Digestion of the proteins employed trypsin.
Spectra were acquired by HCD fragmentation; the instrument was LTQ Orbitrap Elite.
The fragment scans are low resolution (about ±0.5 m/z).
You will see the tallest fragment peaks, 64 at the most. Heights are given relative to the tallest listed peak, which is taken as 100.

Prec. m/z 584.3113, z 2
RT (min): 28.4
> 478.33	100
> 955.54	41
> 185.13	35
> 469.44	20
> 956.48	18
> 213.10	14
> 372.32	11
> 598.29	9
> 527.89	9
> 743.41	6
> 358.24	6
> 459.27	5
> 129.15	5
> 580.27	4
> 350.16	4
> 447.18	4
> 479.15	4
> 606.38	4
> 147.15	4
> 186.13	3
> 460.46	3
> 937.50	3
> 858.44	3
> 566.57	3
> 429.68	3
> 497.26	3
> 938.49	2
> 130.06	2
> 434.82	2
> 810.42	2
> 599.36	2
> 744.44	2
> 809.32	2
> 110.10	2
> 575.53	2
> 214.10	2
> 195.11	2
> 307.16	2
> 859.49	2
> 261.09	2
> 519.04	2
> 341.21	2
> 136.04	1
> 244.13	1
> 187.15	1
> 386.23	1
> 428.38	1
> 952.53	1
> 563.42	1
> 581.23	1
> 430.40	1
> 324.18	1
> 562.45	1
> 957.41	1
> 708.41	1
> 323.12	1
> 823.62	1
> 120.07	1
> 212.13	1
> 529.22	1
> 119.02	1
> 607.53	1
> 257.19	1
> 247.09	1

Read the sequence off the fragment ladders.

With a charge of 2+, the precursor at m/z 584.3113 amounts to 1166.608 Da as a neutral molecule.

y series (read from the C-terminus; start 19.018, water plus a proton):
y1 147.15: +128.13 = K/Q
y3 358.24: +211.09 = a gap (could be N + P, in either order)
y4 459.27: +101.03 = T
y5 606.38: +147.11 = F
y6 743.41: +137.03 = H
y7 858.44: +115.03 = D
y8 955.54: +97.10 = P
What is left from the last y ion to MH+: 212.08 = a gap (could be D + P, or L/I + V, in either order)

Beginning at a proton (1.007), read the b ions from the N-terminus:
b2 213.10: +212.09 = a gap (could be D + P, or L/I + V, in either order)
b? 810.42: +597.32 = a gap, left open
The whole peptide (MH+ - H2O) lies 339.18 above the last b ion, matching a gap, left open

That gives <gap 212.09>PDHFT<gap 211.09>(K/Q); these steps do not settle the rest.

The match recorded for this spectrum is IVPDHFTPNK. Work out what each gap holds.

Gap 212.09 -> IV (212.152)
Gap 211.09 -> PN (211.096)
Peptide mass: 1166.608 Da (calculated).

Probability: 0.99
Assigned peaks: 110.10 [imm H] | 129.15 [y1-H2O] | 147.15 [y1] | 185.13 [a2] | 213.10 [b2] | 358.24 [y3] | 372.32 [y6++] | 429.68 [y7++] | 459.27 [y4] | 469.44 [y8-H2O++] | 478.33 [y8++] | 527.89 [y9++] | 575.53 [parent-H2O++] | 606.38 [y5] | 607.53 [y5 iso1] | 743.41 [y6] | 744.44 [y6 iso1] | 810.42 [b7] | 858.44 [y7] | 859.49 [y7 iso1] | 937.50 [y8-H2O] | 955.54 [y8] | 956.48 [y8 iso1]